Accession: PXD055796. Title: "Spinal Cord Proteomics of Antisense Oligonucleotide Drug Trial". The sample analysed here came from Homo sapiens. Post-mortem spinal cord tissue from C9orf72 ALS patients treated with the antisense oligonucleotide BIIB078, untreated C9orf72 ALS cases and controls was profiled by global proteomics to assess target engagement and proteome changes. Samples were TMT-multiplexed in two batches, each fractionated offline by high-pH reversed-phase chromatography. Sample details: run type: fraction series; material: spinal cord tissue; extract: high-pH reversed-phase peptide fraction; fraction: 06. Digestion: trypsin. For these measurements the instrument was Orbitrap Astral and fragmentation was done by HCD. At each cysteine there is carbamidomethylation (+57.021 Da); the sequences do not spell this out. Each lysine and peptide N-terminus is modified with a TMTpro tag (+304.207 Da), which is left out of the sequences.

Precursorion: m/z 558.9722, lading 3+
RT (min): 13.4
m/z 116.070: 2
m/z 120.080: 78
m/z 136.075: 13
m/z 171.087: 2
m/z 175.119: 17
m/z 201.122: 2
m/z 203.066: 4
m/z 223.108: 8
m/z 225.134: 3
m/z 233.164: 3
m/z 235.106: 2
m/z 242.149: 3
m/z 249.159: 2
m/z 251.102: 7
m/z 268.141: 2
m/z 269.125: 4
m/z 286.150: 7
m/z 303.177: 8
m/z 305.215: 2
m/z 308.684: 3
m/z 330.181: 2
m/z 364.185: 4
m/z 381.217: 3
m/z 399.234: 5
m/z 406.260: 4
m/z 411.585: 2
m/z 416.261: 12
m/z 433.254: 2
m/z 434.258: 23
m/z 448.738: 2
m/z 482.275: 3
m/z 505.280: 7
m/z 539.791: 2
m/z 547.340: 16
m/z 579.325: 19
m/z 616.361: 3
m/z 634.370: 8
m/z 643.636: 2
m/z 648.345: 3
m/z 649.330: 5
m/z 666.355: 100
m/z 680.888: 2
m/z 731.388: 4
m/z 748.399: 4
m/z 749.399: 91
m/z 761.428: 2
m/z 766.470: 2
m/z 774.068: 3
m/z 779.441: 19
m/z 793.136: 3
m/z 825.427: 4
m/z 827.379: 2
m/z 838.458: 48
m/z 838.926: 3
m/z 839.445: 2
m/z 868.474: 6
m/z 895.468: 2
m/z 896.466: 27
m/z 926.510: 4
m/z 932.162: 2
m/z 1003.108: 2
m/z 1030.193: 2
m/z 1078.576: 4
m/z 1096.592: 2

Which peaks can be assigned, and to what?
y1 +R (175.12), y2 +Q (303.18), y3 +L (416.26), y4 +Y (579.33), y5 +S (666.36), y6 +I (779.44), y7 +F (926.51), b1 +E (434.26), b2 +L (547.34), b3 +S (634.37), b4 +D (749.40), b5 +F (896.47), b7 +IS (1096.59), y2-NH3 (286.15), y3-NH3 (399.23), y5-H2O (648.35), y5-NH3 (649.33), y6-H2O (761.43), y6-H2O²⁺ (381.22), b3-H2O (616.36), b4-H2O (731.39), b7-H2O (1078.58), a1 (406.26), a5 (868.47), internal LS (201.12), internal SD (203.07), internal SY-CO (223.11), internal LQ (242.15), internal SY (251.10), internal ISY (364.19), imm(F) (120.08), imm(Y) (136.08), cleaved tag (305.22)

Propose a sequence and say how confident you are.
ELSDFISYLQR [0.99]